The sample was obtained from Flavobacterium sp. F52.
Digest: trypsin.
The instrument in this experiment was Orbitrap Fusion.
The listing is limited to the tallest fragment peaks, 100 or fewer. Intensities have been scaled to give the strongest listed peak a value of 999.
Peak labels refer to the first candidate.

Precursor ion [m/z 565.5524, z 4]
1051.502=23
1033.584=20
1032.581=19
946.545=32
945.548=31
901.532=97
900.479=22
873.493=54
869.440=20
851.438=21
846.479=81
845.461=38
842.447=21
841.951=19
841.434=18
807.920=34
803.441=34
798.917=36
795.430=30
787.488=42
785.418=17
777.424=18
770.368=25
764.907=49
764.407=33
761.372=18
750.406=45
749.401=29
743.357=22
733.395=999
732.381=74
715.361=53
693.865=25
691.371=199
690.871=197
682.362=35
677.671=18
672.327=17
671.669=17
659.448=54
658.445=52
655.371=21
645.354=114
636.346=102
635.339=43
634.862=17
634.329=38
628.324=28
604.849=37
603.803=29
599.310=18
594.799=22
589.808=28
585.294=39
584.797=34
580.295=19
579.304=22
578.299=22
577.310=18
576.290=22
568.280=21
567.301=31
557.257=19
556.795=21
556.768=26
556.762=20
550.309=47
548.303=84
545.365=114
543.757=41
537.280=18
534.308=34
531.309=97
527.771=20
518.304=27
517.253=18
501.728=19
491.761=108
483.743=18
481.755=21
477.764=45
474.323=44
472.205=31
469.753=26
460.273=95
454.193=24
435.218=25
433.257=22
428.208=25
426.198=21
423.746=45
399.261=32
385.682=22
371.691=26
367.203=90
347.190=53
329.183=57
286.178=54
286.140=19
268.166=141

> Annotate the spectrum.
347.190 [y_3]; 460.273 [y_4]; 531.309 [y_5]; 645.354 [y_6]; 1051.502 [y_10]; 841.434 [y_16++]; 537.280 [y_20++++]; 578.299 [b_5]; 732.381 [b_7]; 845.461 [b_8]; 491.761 [b_9++]; 548.303 [b_10++]; 604.849 [b_11++]; 690.871 [b_13++]; 764.407 [b_14++]; 807.920 [b_15++]; 329.183 [y_3-H2O]; 628.324 [y_6-NH3]; 517.253 [y_10-H2O++]; 715.361 [b_7-NH3]; 682.362 [b_13-NH3++]; 798.917 [b_15-H2O++]; 550.309 [a_5]; 268.166 [internal PGL]; 286.140 [internal IGD]; 518.304 [internal PGLHL]; 691.371 [b_13++ isotope]; 764.907 [b_14++ isotope]

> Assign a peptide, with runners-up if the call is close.
1. LVNNHPGLHLIGDFSNAIEAK (high)
Another precursor seems to contribute: VSVLPSGGFLR, 2+, precursor 566.33. Ions: 399.261 [b_4]; 636.346 [y_6]; 733.395 [y_7]; 846.479 [y_8]; 945.548 [y_9]; 1032.581 [y_10]